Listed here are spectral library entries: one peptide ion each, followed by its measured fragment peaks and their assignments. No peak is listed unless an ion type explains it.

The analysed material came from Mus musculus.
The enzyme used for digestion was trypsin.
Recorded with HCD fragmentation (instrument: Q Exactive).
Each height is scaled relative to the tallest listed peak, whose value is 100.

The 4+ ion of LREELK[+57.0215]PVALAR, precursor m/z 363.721
246.1550 [100] (y_2)
359.2387 [67] (y_3)
175.1181 [60] (y_1)
169.1327 [49] (int(PV-28))
826.4746 [36] (b_6)
430.2757 [35] (y_4)
528.2757 [21] (b_4)
229.1284 [19] (y_2-17)
626.3961 [18] (y_6)
158.0916 [17] (y_1-17)
253.1647 [14] (b_2-17)
641.3592 [12] (b_5)
157.1327 [10] (int(AL-28))
405.2289 [10] (b_6-17(2+))
197.1275 [9] (int(PV))
462.2672 [9] (b_7(2+))
270.1912 [8] (b_2)
185.1275 [8] (int(AL))
453.7538 [7] (b_7-17(2+))
112.0866 [7] (imm. R-17)
500.2809 [6] (a_4)
Confidence in the match: highly likely